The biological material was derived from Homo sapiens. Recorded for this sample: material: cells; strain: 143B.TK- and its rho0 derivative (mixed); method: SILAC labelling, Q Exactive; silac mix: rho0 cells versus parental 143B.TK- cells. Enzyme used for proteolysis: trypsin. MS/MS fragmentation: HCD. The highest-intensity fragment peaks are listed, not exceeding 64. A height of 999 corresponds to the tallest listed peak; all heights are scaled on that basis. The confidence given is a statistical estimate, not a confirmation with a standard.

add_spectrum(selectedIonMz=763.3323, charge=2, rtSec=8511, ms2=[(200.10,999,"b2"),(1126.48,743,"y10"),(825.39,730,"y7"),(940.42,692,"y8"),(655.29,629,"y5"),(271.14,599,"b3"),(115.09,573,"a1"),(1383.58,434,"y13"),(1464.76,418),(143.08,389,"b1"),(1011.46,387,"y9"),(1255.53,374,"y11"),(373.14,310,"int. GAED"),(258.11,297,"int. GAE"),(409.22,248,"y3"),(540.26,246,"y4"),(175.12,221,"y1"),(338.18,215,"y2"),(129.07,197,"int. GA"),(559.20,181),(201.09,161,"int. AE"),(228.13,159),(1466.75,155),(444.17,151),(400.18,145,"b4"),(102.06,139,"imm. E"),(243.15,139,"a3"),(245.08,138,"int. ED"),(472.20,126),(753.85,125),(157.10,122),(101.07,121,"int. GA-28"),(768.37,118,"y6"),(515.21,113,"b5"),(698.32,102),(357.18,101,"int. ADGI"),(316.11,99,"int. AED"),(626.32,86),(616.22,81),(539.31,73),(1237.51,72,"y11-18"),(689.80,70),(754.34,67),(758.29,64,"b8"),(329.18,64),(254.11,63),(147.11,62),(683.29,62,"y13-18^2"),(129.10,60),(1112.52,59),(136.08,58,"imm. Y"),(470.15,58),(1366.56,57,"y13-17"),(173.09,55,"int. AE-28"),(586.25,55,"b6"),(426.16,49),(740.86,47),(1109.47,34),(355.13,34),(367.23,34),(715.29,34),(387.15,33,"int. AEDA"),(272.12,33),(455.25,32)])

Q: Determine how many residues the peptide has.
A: 14 residues in total.

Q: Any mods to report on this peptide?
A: Yes - carbamylation on the N-terminus.

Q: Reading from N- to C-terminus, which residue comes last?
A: Arginine, written R.

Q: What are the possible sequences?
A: (carb)-VGAEDADGIDMAYR
Est. probability: 99%

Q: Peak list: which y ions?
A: y1, y2, y3, y4, y5, y6, y7, y8, y9, y10, y11 and y13.

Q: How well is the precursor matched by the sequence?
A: The calculated value is m/z 763.3330, and the resulting error is -0.9 ppm.

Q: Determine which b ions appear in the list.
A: b1, b2, b3, b4, b5, b6 and b8.

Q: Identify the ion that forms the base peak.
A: At m/z 200.10 the ion is b2, which denotes the first 2 residues (VG), charge 1+.